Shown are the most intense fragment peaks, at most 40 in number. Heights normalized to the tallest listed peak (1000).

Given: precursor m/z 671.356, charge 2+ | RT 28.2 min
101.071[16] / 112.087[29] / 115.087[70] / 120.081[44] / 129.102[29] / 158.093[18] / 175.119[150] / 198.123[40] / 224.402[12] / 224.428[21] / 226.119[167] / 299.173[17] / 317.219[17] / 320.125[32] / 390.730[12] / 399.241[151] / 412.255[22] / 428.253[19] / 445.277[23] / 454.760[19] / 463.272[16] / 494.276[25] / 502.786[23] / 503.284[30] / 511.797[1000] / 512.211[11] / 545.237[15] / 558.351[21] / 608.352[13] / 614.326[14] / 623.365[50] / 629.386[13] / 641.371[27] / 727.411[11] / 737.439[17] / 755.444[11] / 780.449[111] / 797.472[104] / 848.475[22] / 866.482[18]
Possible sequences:
- FGDPQPAAGLGRR (confidence 0.99)
Modified residues: none
Elemental formula: C58H92N20O17
Share of listed intensity explained: 81%
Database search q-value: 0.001
Precursor neutral mass: 1340.697 Da
Order not fixed by the main ion series: F1-D3, P6-A7, G9-R12
Matched peaks: 101.071 immonium Q; 112.087 immonium R-NH3; 120.081 immonium F; 158.093 y1-NH3+; 175.119 y1+; 198.123 int. PQ-CO; 226.119 int. PQ; 299.173 int. AGLG; 320.125 b3+; 390.730 y8-NH3++; 399.241 y8++; 454.760 y9-NH3++; 463.272 y9++; 503.284 y10-NH3++; 511.797 y10++; 545.237 b5+; 558.351 y5+; 629.386 y6+; 780.449 y8-NH3+; 797.472 y8+

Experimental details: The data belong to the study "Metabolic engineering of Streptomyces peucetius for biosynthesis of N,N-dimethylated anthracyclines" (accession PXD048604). Derived from Streptomyces peucetius subsp. caesius. Peptides were generated by digestion with trypsin. Run on Q Exactive HF, fragmented with HCD.